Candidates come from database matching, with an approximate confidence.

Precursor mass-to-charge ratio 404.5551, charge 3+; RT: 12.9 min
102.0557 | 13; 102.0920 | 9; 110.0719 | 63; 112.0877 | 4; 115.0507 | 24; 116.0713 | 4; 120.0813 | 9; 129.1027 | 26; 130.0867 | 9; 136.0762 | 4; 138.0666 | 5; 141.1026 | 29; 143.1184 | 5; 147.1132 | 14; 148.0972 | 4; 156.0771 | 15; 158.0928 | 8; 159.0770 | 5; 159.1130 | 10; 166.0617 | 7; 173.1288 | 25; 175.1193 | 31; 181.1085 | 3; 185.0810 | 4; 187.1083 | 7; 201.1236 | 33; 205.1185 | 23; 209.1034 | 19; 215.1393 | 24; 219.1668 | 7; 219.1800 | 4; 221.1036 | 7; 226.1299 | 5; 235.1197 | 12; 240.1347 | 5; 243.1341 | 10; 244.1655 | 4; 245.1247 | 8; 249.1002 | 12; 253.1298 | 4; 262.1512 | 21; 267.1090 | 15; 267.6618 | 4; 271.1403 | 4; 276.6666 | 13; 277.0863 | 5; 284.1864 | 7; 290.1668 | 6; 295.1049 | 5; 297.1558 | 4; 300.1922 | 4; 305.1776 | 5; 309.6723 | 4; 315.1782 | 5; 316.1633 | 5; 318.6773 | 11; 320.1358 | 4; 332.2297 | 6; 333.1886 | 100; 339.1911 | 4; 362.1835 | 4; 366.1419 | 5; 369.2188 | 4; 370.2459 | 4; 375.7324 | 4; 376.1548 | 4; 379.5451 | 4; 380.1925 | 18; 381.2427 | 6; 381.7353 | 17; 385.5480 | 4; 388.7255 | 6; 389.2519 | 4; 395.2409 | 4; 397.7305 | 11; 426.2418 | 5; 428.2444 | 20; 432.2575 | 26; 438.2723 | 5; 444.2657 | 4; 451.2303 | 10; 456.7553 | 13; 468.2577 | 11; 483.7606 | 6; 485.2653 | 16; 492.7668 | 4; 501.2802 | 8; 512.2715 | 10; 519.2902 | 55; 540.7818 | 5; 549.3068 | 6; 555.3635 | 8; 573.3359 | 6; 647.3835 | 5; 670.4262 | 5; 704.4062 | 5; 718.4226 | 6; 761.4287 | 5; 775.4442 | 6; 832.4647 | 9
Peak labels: 175.1193 y1 | 262.1512 y2 | 333.1886 y3 | 432.2575 y4 | 519.2902 y5 | 761.4287 y6 | 832.4647 y7 | 485.2653 y8^2 | 243.1341 b2 | 380.1925 b3 | 451.2303 b4 | 158.0928 y1-17 | 245.1247 y2-17 | 315.1782 y3-18 | 316.1633 y3-17 | 501.2802 y5-18 | 540.7818 y9-18^2 | 362.1835 b3-18 | 215.1393 a2 | 102.0557 E immonium | 110.0719 H immonium | 112.0877 R-17 immonium
Leading candidate: LEHAK(+114.04)SVASR
Estimated probability: 0.99
Close rivals: none
Chemical formula: C50H86N18O17; Cleavages seen: 8 of 9; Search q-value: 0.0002; Source protein: Dolichyl-diphosphooligosaccharide--protein glycosyltransferase subunit 2 (RPN2, P04844); Protein positions: 307-316; Taxon: Homo sapiens; Residues the ladder does not order: L1-E2

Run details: This sample is of Homo sapiens origin. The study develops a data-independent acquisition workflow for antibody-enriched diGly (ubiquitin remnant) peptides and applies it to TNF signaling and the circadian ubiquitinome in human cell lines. The sample: strain: U2OS; material: cells; treatment: MG132 (proteasome inhibitor); dose: 10 µM; time: 4 h; medium: DMEM with 10% fetal bovine serum; extract: diGly (K-ε-GG) antibody enrichment; fraction: pool P1. Digestion enzyme: trypsin. Spectra from Q Exactive, fragmentation method HCD.